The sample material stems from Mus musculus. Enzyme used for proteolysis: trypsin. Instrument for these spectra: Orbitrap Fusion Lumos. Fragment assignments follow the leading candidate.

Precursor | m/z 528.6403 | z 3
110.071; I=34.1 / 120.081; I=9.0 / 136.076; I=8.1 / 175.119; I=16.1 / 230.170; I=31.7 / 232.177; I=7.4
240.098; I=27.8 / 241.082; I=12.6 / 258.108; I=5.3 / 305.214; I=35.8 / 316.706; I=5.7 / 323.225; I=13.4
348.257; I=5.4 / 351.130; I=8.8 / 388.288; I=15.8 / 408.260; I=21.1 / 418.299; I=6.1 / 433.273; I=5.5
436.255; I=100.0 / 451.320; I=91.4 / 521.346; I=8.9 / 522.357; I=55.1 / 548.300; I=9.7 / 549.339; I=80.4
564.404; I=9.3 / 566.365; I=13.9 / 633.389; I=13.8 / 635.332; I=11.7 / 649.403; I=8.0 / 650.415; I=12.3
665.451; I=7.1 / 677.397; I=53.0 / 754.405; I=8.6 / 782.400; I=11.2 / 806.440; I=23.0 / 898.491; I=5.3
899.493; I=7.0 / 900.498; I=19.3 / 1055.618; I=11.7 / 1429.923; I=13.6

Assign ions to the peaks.
436.255 -> b1, 451.320 -> y1, 549.339 -> b2, 522.357 -> y2, 677.397 -> b3, 305.214 -> intact tag, 240.098 -> int QE-H2O, 806.440 -> b4, 408.260 -> a1, 633.389 -> y3-NH3, 650.415 -> y3, 521.346 -> a2, 649.403 -> a3, 258.108 -> int QE

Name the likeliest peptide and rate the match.
[TMTpro]-MLQEQQAK[TMTpro] (very strong)

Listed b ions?
b1, b2, b3 and b4.

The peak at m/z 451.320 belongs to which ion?
You are looking at y1 at m/z 451.320, which corresponds to the last residue (K), charge 1+.

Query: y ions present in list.
y1, y2 and y3.

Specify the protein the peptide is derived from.
Coiled-coil and C2 domain-containing protein 1B (Cc2d1b, Q8BRN9), residues 616 to 623.